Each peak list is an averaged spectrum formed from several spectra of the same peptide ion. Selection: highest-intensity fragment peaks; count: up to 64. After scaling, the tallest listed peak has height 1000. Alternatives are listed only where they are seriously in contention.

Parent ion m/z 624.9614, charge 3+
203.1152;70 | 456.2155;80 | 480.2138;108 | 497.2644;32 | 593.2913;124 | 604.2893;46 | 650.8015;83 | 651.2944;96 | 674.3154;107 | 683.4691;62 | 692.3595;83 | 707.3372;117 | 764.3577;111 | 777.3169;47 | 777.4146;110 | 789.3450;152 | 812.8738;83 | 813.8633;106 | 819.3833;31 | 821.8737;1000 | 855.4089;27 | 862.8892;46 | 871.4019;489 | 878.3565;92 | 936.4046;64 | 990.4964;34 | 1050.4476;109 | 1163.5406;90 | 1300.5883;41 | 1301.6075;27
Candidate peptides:
#1 MVN(deam)NIHLNFDAFHGDK, highly likely
#2 MVNN(deam)IHLNFDAFHGDK, less likely
The doubt is over which residue is modified.
Modifications: deamidation on N3
Monoisotopic mass: 1871.8625 Da
Share of listed intensity explained: 78%
Order not shown by the fragments: A11-F12, H13-K16
Fragment annotation (best match): 203.1152 -> a2; 456.2155 -> y4; 480.2138 -> internal-N(deam)NIH; 650.8015 -> y11++; 651.2944 -> y11++ isotope; 674.3154 -> y6; 707.3372 -> y12++; 764.3577 -> y13++; 789.3450 -> y7; 812.8738 -> y14-H2O++; 821.8737 -> y14++; 862.8892 -> y15-NH3++; 871.4019 -> y15++; 936.4046 -> y8; 1050.4476 -> y9; 1163.5406 -> y10; 1300.5883 -> y11; 1301.6075 -> y11 isotope

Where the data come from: The material is from Zea mays. Method used for fragmentation: CID.